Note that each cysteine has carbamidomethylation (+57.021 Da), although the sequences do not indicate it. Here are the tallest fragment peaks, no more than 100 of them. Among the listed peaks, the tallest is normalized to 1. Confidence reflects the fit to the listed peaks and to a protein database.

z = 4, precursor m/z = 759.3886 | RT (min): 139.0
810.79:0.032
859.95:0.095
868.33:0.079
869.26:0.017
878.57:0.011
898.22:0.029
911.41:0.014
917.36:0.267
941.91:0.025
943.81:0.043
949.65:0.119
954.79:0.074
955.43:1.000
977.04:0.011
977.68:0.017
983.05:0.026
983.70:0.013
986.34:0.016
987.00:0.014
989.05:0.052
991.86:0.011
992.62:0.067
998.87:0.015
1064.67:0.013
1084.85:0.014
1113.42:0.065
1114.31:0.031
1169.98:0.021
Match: ATNGDTHLGGDNFDTVILEWLITEFKK, probability 90%
Mods: none
Error: +5.6 ppm
Share of listed intensity explained: 12%
Cleavages seen: 3 of 26
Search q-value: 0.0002
Residues the ladder does not order: A1-L8, G9-F13, T15-K27
Peaks accounted for: 810.79 y13 2+, 859.95 y22 3+ or y14-NH3 2+, 868.33 y14 2+, 1113.42 y19 2+

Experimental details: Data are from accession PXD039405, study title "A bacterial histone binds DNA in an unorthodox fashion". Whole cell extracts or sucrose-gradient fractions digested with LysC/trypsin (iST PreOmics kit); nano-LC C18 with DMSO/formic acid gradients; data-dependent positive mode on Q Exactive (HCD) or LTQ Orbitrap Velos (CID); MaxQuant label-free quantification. Sample conditions: organism: Bdellovibrio bacteriovorus; material: cells; extract: sucrose gradient top fraction (soluble cytosolic proteins); method: LTQ Orbitrap Velos, CID, 120 min stepped gradient. The protein sample was treated with trypsin for digestion. MS/MS fragmentation: CID. MS2 resolution: low (0.5 m/z tolerance).